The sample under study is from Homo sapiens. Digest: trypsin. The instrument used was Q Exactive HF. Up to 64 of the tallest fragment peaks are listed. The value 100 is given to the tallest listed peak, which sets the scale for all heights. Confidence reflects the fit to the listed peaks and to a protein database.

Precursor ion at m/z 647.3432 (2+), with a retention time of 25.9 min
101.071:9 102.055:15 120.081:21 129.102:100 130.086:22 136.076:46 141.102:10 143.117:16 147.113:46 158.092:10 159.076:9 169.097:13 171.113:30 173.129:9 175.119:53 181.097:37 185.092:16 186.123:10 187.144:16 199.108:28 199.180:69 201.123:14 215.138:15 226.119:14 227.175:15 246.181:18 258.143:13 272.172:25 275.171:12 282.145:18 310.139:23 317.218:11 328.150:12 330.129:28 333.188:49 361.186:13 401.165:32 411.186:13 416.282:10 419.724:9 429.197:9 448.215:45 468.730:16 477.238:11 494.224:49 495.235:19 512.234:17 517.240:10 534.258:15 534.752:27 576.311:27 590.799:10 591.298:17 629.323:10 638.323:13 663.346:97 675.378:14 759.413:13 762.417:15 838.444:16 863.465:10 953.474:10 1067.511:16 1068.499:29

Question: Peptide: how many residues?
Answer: The peptide has 11 residues.

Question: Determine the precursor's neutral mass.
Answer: (m/z − 1.00728) × 2 = 1292.672 Da.

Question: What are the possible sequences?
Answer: LINDYVKN(deam)GTR (firm)

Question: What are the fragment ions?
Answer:
ion	m/z
a2	199.180
y1	175.119
y3	333.188
imm(Y)	136.076
y4	448.215
y5	576.311
y7	838.444
y9	1067.511
y9^2+	534.258
b2	227.175
y6	675.378
y8^2+	477.238
y8	953.474
y10^2+	590.799
y1-NH3	158.092
y7^2+	419.724

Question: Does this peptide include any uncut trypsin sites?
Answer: Missed cleavages: 1; C-terminal to K7.